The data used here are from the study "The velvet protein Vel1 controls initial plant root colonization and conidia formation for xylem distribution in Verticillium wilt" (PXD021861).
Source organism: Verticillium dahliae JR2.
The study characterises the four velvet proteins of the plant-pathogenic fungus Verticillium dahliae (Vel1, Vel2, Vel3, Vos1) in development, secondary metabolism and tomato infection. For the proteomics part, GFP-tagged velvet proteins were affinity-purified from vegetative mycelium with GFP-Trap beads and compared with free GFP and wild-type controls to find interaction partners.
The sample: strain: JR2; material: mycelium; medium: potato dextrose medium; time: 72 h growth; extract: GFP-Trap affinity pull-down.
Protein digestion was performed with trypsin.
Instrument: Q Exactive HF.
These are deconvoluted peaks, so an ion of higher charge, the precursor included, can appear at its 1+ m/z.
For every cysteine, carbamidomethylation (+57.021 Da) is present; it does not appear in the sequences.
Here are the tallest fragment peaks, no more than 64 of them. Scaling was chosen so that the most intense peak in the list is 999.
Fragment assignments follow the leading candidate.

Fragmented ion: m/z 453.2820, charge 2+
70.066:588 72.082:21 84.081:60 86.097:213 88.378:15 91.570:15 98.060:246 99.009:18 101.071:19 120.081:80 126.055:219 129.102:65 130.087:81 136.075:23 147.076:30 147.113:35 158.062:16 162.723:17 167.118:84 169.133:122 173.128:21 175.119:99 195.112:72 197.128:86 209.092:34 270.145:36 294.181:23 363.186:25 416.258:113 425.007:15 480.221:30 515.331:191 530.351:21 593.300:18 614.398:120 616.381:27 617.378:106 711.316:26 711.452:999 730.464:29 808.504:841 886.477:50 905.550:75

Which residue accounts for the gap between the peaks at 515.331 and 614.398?
The step is 99.067; valine (V) has residue mass 99.068 and matches it.

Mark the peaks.
y6 at 711.452 | y7 at 808.504 | Imm-P at 70.066 | Imm-L/I at 86.097 | y4 at 515.331 | int(PV-CO) at 169.133 | y5 at 614.398 | y3 at 416.258 | y1 at 175.119 | int(PV) at 197.128 | a2 at 167.118 | parent at 905.550 | b2 at 195.112 | int(PPV) at 294.181 | Imm-V at 72.082 | Imm-Q at 101.071

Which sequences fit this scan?
PPPVVQLR
Reliability: 99%

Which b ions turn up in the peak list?
b2.

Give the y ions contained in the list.
y1, y3, y4, y5, y6 and y7.

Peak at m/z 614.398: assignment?
m/z 614.398 is labelled y5, which refers to the last 5 residues (VVQLR), charge 1+.

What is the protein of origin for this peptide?
Velvet-like protein 1 (vel1, I4E2I1), residues 62 to 69; number of other genes with the same peptide: 2.